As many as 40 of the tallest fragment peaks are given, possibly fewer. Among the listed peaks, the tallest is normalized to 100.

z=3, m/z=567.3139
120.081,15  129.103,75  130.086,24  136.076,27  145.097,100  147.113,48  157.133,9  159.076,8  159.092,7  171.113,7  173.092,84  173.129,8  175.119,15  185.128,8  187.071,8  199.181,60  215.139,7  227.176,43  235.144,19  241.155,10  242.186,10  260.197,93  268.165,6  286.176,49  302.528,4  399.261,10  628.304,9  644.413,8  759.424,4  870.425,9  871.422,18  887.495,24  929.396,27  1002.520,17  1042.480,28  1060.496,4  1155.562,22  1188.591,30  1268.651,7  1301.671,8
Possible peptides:
1) TAILLGEDGADRLDLK | very strong, 99%
Modified residues: none | Elemental formula: C73H126N20O26 | Theoretical neutral mass: 1698.9152 Da | Error: +2.7 ppm | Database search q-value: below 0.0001 | Order not fixed by the main ion series: T1-A2, G6-E7, G9-D11, R12-D14
Labelled peaks: a2 (145.097); y2 (260.197); b2 (173.092); y1-H2O (129.103); int. IL-CO (199.181); b3 (286.176); y1 (147.113); int. IL (227.176); y11 (1188.591); y1-NH3 (130.086); y8 (887.495); y9 (1002.520); y2-H2O (242.186); b4 (399.261); int. AI-CO (157.133); int. GE-CO (159.076); y5 (644.413); int. AI (185.128); y12 (1301.671); int. GE (187.071); int. LG (171.113); b3-H2O (268.165)

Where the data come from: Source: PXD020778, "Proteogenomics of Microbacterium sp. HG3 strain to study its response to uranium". The sample derives from Microbacterium sp. Recorded for this sample: strain: HG3. Digestion was done with trypsin. The peptides were measured on Q Exactive HF.